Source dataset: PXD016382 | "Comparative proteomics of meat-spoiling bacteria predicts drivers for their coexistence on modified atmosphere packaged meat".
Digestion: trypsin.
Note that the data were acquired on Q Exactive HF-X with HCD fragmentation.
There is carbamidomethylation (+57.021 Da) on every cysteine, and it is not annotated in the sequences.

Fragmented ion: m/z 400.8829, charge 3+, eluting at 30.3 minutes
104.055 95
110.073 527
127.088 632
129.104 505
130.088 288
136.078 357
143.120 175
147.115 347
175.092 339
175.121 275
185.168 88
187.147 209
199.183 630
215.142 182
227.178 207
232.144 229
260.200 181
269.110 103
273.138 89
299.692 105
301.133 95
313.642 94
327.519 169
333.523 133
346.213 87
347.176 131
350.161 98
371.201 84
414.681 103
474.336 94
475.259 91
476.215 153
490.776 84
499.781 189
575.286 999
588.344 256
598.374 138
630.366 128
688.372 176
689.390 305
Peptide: AMHYSHTLLK
Est. probability: 99%
Close rivals: none found
Chemical formula: C54H85N15O14S | Theoretical neutral mass: 1199.6121 Da | Explained intensity: 38% | Cleavages seen: 5 of 9 | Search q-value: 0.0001 | Protein match: Class I SAM-dependent methyltransferase (RAK27_15310, A0AAW9KD34) | Protein positions: 5-14 | Protein's organism: Carnobacterium maltaromaticum | Order not fixed by the main ion series: A1-M2, H3-H6
Peak labels: 147.115 y1, 260.200 y2, 187.147 y3²⁺, 474.336 y4, 499.781 y8²⁺, 333.523 y8³⁺, 414.681 b7²⁺, 129.104 y1-H2O, 130.088 y1-NH3, 490.776 y8-H2O²⁺, 175.092 a2, 104.055 imm M, 110.073 imm H, 136.078 imm Y